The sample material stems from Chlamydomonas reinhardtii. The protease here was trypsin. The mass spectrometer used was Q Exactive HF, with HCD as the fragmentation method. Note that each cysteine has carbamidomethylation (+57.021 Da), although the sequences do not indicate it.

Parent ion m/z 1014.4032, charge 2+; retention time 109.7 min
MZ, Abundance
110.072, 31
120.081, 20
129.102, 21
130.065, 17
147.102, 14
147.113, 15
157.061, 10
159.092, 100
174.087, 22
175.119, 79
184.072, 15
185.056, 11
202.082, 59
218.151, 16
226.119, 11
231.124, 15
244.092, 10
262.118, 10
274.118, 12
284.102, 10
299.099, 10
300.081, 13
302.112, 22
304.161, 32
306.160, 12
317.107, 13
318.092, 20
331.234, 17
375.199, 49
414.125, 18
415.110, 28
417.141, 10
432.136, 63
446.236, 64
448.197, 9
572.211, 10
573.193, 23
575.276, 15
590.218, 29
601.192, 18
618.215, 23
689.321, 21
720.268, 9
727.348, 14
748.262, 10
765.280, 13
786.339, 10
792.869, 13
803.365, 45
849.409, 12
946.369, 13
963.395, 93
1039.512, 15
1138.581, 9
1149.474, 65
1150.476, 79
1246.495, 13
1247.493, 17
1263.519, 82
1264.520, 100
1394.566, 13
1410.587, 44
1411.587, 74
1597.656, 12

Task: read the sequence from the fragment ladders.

Precursor neutral mass is 2026.792 Da (m/z 1014.4032, charge state 2+).

y series, C-terminal end first, starting from the mass of water plus a proton (19.018):
y1 175.119: +156.101 = R
y2 304.161: +129.042 = E
y3 375.199: +71.038 = A
y4 446.236: +71.037 = A
y5 575.276: +129.040 = E
y6 689.321: +114.045 = N
y7 803.365: +114.044 = N
y8 963.395: +160.030 = C(+57.02)
y9 1149.474: +186.079 = W
y10 1263.519: +114.045 = N
y11 1410.587: +147.068 = F
Step from the last y ion to MH+: 617.21 = an unassigned stretch

We read the b series from the N-terminus, starting from a proton (1.007):
b2 202.082: +201.075 = possibly N + S
b3 317.107: +115.025 = D
b4 432.136: +115.029 = D
b5 618.215: +186.079 = W
b6 765.280: +147.065 = F

So far the sequence reads {201.075}DDWFNWCNNEAAER, with masses in place of the unread parts.

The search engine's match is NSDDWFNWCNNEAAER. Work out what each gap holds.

201.075: NS, 201.075 by calculation
Its calculated mass is 2026.786 Da, and the precursor gives 2026.792.

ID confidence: high
Assignments: 120.081 = imm F; 159.092 = imm W; 174.087 = a2; 175.119 = y1; 184.072 = b2-H2O; 185.056 = b2-NH3; 202.082 = b2; 244.092 = int NE; 262.118 = int FN; 274.118 = int DW-CO; 299.099 = b3-H2O; 300.081 = b3-NH3; 302.112 = int DW; 304.161 = y2; 317.107 = b3; 318.092 = int SDD; 375.199 = y3; 414.125 = b4-H2O; 415.110 = b4-NH3; 417.141 = int DDW; 432.136 = b4; 446.236 = y4; 448.197 = int WFN; 575.276 = y5; 590.218 = a5; 601.192 = b5-NH3; 618.215 = b5; 689.321 = y6; 748.262 = b6-NH3; 765.280 = b6; 786.339 = y7-NH3; 803.365 = y7; 946.369 = y8-NH3; 963.395 = y8; 1149.474 = y9; 1150.476 = y9 13C; 1246.495 = y10-NH3; 1247.493 = y10-NH3 13C; 1263.519 = y10; 1264.520 = y10 13C; 1410.587 = y11; 1411.587 = y11 13C